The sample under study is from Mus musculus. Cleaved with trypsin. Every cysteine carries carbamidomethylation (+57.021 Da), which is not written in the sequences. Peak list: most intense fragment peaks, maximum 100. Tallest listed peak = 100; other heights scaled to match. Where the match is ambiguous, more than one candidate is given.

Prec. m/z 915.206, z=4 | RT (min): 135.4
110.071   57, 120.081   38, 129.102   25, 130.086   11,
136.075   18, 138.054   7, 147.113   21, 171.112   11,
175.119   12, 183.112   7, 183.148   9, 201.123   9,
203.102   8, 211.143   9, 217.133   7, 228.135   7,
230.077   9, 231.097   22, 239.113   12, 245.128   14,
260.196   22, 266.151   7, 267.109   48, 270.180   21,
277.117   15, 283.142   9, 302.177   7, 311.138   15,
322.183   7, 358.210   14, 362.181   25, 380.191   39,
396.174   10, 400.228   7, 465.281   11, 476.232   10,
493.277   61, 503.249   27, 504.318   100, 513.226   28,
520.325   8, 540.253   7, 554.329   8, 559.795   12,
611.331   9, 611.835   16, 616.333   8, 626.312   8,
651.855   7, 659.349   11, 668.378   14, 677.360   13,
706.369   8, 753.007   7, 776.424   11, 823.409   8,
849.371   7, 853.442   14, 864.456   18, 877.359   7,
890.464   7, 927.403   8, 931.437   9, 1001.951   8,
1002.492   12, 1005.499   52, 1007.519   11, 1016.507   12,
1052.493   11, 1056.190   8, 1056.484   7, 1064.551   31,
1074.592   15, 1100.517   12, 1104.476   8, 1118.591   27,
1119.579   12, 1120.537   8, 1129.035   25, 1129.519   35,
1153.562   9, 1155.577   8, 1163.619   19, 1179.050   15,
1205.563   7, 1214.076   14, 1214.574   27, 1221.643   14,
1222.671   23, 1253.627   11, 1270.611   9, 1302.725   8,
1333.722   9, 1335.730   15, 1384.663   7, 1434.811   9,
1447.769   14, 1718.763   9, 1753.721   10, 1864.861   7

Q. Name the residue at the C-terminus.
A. The residue is lysine (K).

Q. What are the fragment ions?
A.
  147.11 y1 +K
  260.20 y2 +L
  504.32 y4 +PF
  706.37 y6 +SD
  853.44 y7 +F
  1016.51 y8 +Y
  1153.56 y9 +H
  1864.86 y15
  1100.52 y18^2 +PTH
  1129.04 y19^2 +G
  753.01 y19^3
  1214.08 y21^2 +AV
  1270.61 y22^2 +I
  1384.66 y24^2 +DI
  267.11 b2 +HE
  380.19 b3 +L
  493.28 b4 +L
  677.36 b6 +PS
  776.42 b7 +V
  890.46 b8 +N
  1005.50 b9 +D
  503.25 b9^2
  1118.59 b10 +I
  559.80 b10^2
  616.33 b11^2 +I
  1302.73 b12 +A
  651.86 b12^2
  129.10 y1-H2O
  130.09 y1-NH3
  1205.56 y21-NH3^2
  362.18 b3-H2O
  659.35 b6-H2O
  239.11 a2
  465.28 a4
  171.11 int AV
  183.15 int LP-CO
  211.14 int LP
  217.13 int PF-CO
  228.14 int AVG
  230.08 int ND
  245.13 int PF
  283.14 int FY-CO
  311.14 int FY
  358.21 int PFL
  513.23 int PSVND
  626.31 int PSVNDI
  110.07 H immonium
  120.08 F immonium
  136.08 Y immonium
  1214.57 y21^2 13C

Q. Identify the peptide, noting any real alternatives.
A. HELLPSVNDIIAVGPTHFYATNDHYFSDPFLK
How sure: 0.99

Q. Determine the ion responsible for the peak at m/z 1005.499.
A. That's b9 at m/z 1005.499, in other words the first 9 residues (HELLPSVND), charge 1+.

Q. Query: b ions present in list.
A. b2, b3, b4, b6, b7, b8, b9, b10, b11 and b12.

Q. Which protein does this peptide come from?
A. Serum paraoxonase/arylesterase 2 (Pon2, Q62086), residues 160 to 191.